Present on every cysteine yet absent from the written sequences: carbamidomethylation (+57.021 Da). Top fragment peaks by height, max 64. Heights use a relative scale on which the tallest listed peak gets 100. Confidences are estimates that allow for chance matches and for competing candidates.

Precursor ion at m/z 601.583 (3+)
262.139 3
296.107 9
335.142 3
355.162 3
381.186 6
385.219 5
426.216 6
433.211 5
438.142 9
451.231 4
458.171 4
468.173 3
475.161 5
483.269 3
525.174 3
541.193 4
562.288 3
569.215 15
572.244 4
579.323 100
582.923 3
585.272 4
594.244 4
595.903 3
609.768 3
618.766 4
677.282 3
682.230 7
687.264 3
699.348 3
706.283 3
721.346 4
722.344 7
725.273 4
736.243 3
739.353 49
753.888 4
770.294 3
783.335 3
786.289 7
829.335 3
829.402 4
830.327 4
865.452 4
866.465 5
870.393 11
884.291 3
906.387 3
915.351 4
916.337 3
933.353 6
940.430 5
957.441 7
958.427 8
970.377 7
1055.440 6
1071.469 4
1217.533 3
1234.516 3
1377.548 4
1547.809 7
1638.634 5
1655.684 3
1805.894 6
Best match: FGGFCYNSMCPPHTK [very strong]
Molecular formula: C79H111N21O22S3
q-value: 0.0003
Organism: Mus musculus
Observed mass: 1801.727 Da
Order not fixed by the main ion series: G2-C5, N7-S8, H13-K15
Peak labels:
385.219,y(3)
438.142,CYN internal
525.174,CYNS internal
569.215,b(5)
579.323,y(5)
721.346,y(6)-H2O
739.353,y(6)
870.393,y(7)
915.351,b(8)-H2O
933.353,b(8)
1071.469,y(9)
1638.634,b(14)-H2O
1655.684,y(14)

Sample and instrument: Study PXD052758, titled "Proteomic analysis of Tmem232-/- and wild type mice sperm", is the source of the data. Species: Mus musculus. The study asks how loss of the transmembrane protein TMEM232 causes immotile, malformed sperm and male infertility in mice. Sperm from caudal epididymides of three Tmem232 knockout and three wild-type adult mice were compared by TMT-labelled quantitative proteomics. Sample details: material: sperm from caudal epididymis; time: 8 weeks old; multiplexed genotypes: Tmem232 knockout and wild type. The peptides come from proteins digested with trypsin. Instrument for these spectra: timsTOF Pro. Fragments with a clear isotope pattern were recalculated as singly charged ions.